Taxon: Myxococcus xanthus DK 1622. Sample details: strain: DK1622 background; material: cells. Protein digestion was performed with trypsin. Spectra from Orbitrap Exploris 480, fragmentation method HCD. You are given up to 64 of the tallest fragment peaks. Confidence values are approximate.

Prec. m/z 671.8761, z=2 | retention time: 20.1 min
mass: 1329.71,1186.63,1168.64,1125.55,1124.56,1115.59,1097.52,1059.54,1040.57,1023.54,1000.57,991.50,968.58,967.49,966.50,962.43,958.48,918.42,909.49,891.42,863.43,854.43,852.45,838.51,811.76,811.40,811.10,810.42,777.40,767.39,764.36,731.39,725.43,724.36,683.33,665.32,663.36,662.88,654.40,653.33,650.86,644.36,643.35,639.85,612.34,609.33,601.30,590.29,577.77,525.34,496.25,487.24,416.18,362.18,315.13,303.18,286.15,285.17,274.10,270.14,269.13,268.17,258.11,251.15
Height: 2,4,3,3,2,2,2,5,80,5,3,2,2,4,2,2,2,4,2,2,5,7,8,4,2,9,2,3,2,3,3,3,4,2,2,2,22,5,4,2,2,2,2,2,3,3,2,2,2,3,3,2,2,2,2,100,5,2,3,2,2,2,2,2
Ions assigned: 303.18 y_2 | 1040.57 b_10 | 663.36 precursor-NH3++ | 1023.54 b_10-NH3 | 286.15 y_2-NH3 | 1186.63 y_11 | 725.43 b_7 | 838.51 b_8 | 496.25 b_5-NH3 | 1168.64 b_11 | 1000.57 y_9 | 612.34 b_6 | 601.30 y_5-NH3 | 285.17 y_2-H2O
Ranking:
1. RGEIGVILSDQR [firm]
Formula: C56H99N19O19 | Monoisotopic mass: 1341.7365 Da | Bonds covered: 7 of 11 | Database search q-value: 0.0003